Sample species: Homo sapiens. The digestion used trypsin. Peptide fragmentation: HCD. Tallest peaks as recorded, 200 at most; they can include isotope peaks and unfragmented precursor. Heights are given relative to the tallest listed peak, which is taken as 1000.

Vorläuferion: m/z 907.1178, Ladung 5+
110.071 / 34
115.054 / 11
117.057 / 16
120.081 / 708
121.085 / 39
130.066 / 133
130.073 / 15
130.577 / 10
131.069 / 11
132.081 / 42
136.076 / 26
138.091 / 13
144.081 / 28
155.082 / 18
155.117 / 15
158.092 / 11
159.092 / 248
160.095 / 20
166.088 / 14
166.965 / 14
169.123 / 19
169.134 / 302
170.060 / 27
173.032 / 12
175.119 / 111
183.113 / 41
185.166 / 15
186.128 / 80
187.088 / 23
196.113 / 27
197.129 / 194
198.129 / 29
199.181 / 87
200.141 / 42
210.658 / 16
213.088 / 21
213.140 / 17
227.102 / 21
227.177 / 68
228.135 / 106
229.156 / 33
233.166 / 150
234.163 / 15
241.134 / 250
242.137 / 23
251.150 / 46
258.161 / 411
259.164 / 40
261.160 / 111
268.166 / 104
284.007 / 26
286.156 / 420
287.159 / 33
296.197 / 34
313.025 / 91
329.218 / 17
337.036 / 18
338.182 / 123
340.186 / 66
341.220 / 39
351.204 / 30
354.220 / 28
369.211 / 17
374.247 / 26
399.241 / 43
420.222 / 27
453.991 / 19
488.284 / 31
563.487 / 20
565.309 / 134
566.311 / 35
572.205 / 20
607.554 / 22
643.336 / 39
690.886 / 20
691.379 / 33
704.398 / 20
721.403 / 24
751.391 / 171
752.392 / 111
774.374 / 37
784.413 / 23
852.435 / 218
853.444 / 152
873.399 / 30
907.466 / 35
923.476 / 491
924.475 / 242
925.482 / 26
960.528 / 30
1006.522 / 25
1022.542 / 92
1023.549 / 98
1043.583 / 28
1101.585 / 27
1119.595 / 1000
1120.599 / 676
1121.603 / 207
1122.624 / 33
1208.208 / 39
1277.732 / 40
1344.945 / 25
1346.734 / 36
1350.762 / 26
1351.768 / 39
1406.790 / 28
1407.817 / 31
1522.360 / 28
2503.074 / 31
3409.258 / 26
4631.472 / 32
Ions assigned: 175.119 [y1]; 338.182 [y2]; 565.309 [y4]; 751.391 [y5]; 852.435 [y6]; 923.476 [y7]; 1022.542 [y8]; 1119.595 [y9]; 1346.734 [y11]; 286.156 [b2]; 399.241 [b3]; 158.092 [y1-NH3]; 1101.585 [y9-H2O]; 258.161 [a2]; 169.134 [PV-CO internal]; 197.129 [PV internal]; 199.181 [LI-CO internal]; 200.141 [LN-CO internal]; 227.102 [PE internal]; 227.177 [LI internal]; 228.135 [LN internal]; 233.166 [FI-CO internal]; 251.150 [LH internal]; 261.160 [FI internal]; 268.166 [PVA internal]; 340.186 [IPE internal]; 341.220 [LLN internal]; 369.211 [PVAT internal]; 374.247 [IFL internal]; 488.284 [FLLN internal]; 110.071 [imm. H]; 120.081 [imm. F]; 136.076 [imm. Y]; 159.092 [imm. W]; 121.085 [imm. F 13C]; 160.095 [imm. W 13C]; 259.164 [a2 13C]; 287.159 [b2 13C]; 566.311 [y4 13C]; 752.392 [y5 13C]; 853.444 [y6 13C]; 924.475 [y7 13C]; 925.482 [y7 13C2]; 1023.549 [y8 13C]; 1120.599 [y9 13C]; 1121.603 [y9 13C2]
Ranking:
* WVIPELIGHTIVTVLLLMSLHWFIFLLNLPVATWNIYR - 90%
Mods: none
Elemental formula: C224H340N50O48S
Error: +2.3 ppm
Share of listed intensity explained: 78%
Source protein: Protein cornichon homolog 4 (CNIH4, Q9P003)
Protein positions: 47-84
Measured neutral mass: 4530.553 Da
Order not fixed by the main ion series: W1-V2, P4-L27, N28-L29, N35-I36